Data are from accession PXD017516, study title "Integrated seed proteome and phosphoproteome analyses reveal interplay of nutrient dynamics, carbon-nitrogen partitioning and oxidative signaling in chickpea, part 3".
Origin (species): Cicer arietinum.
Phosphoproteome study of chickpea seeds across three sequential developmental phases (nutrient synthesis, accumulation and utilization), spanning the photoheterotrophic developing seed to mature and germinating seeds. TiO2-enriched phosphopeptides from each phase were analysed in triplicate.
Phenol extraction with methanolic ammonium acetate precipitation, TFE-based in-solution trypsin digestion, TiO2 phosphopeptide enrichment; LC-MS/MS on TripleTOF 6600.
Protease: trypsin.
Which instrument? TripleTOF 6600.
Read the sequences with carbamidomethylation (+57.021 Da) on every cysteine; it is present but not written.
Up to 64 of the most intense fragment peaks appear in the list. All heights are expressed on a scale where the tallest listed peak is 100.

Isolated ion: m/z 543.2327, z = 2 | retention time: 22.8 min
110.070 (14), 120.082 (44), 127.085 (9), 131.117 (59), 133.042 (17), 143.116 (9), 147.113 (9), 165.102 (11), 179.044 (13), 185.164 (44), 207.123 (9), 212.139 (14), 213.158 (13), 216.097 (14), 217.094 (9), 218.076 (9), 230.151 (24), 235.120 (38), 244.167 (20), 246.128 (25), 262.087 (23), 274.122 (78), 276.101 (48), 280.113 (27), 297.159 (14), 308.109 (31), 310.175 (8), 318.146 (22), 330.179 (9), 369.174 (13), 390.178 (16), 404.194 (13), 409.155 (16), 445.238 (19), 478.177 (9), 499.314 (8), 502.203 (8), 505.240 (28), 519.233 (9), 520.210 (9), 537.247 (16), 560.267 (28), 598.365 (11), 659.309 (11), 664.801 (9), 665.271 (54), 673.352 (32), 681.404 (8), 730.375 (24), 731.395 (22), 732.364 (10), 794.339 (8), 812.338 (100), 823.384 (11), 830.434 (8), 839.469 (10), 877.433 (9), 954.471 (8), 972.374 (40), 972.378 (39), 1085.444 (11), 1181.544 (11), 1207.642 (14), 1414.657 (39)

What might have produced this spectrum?
ICFCTKPC
Estimated probability: 0.99

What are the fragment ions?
[(276.101, "y2"), (404.194, "y3"), (505.240, "y4"), (665.271, "y5"), (812.338, "y6"), (972.374, "y7"), (274.122, "b2"), (794.339, "y6-H2O"), (478.177, "y7-NH3(2+)"), (246.128, "a2"), (390.178, "internal CTK"), (409.155, "internal FCT"), (537.247, "internal FCTK"), (120.082, "imm F"), (133.042, "imm C(cam)")]